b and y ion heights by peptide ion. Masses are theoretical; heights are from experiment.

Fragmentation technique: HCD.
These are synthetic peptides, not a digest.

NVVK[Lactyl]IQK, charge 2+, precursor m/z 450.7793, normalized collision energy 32
147.113:14 = y1
214.119:35 = b2
275.171:15 = y2
313.187:5 = b3
344.224:4 = y5++
388.255:19 = y3
393.758:1 = y6++
513.303:2 = b4
588.372:37 = y4
626.387:1 = b5
687.440:100 = y5
754.446:1 = b6
786.508:3 = y6

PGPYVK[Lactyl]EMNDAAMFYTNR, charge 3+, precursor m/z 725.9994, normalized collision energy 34
155.081:5 = b2
175.119:16 = y1
252.134:3 = b3
289.162:7 = y2
350.674:2 = y5++
357.695:5 = b6++
390.210:25 = y3
415.198:31 = b4
416.195:8 = y6++
422.216:3 = b7++
514.266:50 = b5
553.273:68 = y4
602.271:12 = b10++
637.790:3 = b11++
700.341:100 = y5
714.382:43 = b6
831.382:71 = y6
843.425:32 = b7
902.419:54 = y7
973.456:18 = y8
974.465:23 = b8
1088.483:16 = y9
1088.508:16 = b9
1202.526:9 = y10
1203.535:30 = b10
1274.572:5 = b11
1333.566:2 = y11
1345.609:10 = b12
1462.609:2 = y12
1476.650:2 = b13

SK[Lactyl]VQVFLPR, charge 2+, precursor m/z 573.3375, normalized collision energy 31
175.119:24 = y1
258.145:6 = b4++
272.172:35 = y2
288.155:97 = b2
316.200:1 = y5++
385.256:16 = y3
387.224:28 = b3
486.282:1 = b8++
515.282:7 = b4
532.324:40 = y4
631.393:27 = y5
759.451:71 = y6
858.520:100 = y7
874.503:1 = b7
1058.636:1 = y8